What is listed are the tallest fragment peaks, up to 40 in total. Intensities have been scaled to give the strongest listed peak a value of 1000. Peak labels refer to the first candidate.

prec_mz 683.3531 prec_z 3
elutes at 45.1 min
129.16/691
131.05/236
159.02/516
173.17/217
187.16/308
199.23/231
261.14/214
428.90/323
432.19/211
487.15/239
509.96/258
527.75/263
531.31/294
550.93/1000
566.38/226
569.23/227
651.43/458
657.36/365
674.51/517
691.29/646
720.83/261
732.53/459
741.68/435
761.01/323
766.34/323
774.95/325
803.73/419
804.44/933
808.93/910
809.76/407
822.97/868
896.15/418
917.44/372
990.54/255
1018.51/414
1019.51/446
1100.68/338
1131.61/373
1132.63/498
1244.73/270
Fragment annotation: y2+ +NK at 261.14; y7+ at 691.29; y8+ +L at 804.44; y9+ +L at 917.44; y16++ at 896.15; b2+ +SA at 159.02; b9+ at 1018.51; b9++ at 509.96; b10+ +L at 1131.61; b10++ at 566.38; b11+ +L at 1244.73; y1-H2O+ at 129.16; a2+ or y2++ at 131.05
Matches:
#1 SAVTMRNEELLLSNGTANK | 0.90
Modified residues: none | Monoisotopic mass: 2047.0368 Da | Mass error: +0.3 ppm | Bonds covered: 7 of 18 | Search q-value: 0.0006 | Taxon: Mus musculus | Observed mass: 2047.037 Da

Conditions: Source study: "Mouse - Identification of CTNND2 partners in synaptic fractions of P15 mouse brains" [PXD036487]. The sample material stems from Mus musculus. Recorded for this sample: strain: Swiss; material: brain synaptic membrane fraction; time: postnatal day 15. enzyme=trypsin. Instrument: Orbitrap Fusion; fragmentation: HCD. Low-resolution MS/MS; allow 0.5 m/z on fragment masses.